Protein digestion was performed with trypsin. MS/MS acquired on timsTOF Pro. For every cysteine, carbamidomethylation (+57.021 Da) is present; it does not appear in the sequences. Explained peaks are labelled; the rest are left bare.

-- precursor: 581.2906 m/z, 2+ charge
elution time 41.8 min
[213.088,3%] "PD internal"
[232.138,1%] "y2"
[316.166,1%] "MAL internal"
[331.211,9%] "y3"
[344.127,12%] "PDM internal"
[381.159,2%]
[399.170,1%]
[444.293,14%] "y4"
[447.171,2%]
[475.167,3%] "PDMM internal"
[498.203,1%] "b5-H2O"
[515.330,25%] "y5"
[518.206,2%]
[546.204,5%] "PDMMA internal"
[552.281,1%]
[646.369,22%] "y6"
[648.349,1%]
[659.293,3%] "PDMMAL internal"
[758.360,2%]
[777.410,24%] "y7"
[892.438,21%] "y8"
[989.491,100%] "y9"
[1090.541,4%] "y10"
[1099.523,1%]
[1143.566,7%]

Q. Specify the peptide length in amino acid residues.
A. Peptide length = 11 residues.

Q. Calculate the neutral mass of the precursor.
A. Mass (neutral) 1160.567 Da, computed as (m/z − 1.00728) × 2.

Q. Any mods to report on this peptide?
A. No, none to report.

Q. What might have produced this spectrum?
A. ATPDMMALVGR
Probability: 0.99

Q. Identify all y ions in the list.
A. y2, y3, y4, y5, y6, y7, y8, y9 and y10.